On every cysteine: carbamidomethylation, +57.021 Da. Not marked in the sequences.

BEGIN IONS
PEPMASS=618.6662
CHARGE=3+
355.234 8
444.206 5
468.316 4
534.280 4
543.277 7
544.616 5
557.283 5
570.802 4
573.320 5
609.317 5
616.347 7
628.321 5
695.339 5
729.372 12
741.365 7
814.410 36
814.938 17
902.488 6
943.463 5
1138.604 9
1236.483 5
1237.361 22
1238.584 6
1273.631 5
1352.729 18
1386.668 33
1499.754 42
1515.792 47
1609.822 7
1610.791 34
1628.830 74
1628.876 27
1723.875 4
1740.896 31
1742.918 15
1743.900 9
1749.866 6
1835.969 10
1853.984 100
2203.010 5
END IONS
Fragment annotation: y3 +HCK (444.21), y4 +L (557.28), y5 +A (628.32), y6 +T (729.37), y8 +DV (943.46), y11 +NK[hydroxyisobutyryl]D (1386.67), y12 +I (1499.75), y13^2 +Q (814.41), y13^3 (543.28), y14 +L (1740.90), b3 +ILQ (355.23), b4 +I (468.32), y13-NH3 (1610.79), y14-NH3 (1723.88), prec (1853.98)
Ranked matches:
* ILQINK[hydroxyisobutyryl]DDVTALHCK, 90%
Mods: hydroxyisobutyrylation on K6 | Formula: C80H136N22O26S | Theoretical neutral mass: 1852.9717 Da | Matched intensity: 50% | Bond coverage: 9 of 14 | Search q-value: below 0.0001 | Protein's organism: Mus musculus | Precursor neutral mass: 1852.977 Da

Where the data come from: Sample origin: Mus musculus. Recorded for this sample: material: kidney. Cleaved with trypsin. Instrument: timsTOF Pro. These are deconvoluted peaks, so an ion of higher charge, the precursor included, can appear at its 1+ m/z.